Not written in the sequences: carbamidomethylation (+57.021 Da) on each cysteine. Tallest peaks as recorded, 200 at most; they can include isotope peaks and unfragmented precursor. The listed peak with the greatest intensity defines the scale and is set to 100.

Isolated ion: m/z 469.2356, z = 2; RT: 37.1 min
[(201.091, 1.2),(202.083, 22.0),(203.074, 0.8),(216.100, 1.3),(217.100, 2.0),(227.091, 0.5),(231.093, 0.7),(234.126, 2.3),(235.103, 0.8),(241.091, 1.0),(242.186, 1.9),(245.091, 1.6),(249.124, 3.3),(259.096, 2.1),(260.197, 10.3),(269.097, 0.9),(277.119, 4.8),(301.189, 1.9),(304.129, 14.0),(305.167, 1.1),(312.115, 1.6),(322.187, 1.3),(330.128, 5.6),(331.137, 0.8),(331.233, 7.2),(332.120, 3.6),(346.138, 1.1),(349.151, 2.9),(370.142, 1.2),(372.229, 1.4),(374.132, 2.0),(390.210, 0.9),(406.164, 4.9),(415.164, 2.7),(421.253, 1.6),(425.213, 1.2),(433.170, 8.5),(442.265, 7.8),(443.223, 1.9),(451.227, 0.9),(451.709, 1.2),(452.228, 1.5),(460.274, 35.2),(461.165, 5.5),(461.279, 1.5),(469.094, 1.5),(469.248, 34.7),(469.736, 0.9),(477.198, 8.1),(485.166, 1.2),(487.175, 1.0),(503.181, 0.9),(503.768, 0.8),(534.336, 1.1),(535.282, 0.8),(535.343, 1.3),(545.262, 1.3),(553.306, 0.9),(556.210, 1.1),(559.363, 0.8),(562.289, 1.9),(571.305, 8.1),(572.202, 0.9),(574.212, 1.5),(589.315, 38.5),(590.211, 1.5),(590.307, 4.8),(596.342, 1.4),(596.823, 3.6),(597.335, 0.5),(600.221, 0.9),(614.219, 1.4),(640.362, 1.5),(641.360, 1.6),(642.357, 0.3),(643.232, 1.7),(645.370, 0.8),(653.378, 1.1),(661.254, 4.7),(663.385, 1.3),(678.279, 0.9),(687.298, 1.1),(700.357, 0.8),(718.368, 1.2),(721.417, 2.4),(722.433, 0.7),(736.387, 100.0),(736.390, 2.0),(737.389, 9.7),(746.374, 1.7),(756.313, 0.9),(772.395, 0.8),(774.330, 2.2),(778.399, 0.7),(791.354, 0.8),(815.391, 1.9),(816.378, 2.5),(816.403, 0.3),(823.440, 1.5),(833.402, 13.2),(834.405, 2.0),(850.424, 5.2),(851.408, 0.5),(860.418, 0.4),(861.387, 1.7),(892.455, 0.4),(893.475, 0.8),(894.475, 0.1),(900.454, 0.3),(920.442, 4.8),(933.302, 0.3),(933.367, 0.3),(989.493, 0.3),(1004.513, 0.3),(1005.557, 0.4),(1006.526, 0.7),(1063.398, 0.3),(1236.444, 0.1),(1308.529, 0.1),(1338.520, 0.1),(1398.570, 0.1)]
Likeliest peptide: SNFEEALK
Match confidence: 99%
Modifications: none
Chemical formula: C41H64N10O15
Monoisotopic mass: 936.4553 Da
Mass error: +1.5 ppm
Intensity explained: 65%
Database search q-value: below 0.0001
Precursor neutral mass: 936.457 Da
Assignments: 202.083 [b2], 242.186 [y2-H2O], 249.124 [internal FE-CO], 260.197 [y2], 277.119 [internal FE], 330.128 [internal EEA], 331.137 [b3-H2O], 331.233 [y3], 332.120 [b3-NH3], 349.151 [b3], 442.265 [y4-H2O], 460.274 [y4], 461.165 [b4-NH3], 461.279 [y4 13C], 477.198 [internal FEEA], 571.305 [y5-H2O], 589.315 [y5], 590.211 [b5-NH3], 661.254 [b6-NH3], 678.279 [b6], 718.368 [y6-H2O], 736.387 [y6], 737.389 [y6 13C], 774.330 [b7-NH3], 791.354 [b7], 833.402 [y7-NH3], 834.405 [y7-NH3 13C], 850.424 [y7]

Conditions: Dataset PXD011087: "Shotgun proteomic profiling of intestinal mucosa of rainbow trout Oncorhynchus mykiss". Taxon: Oncorhynchus mykiss. Recorded for this sample: material: posterior intestinal mucosa; treatment: Yersinia ruckeri biotype 2 (A7959-11) bath exposure; time: 3 days post exposure; extract: FASP tryptic digest. Protein cleavage by trypsin. Mass spectrometer: TripleTOF 5600.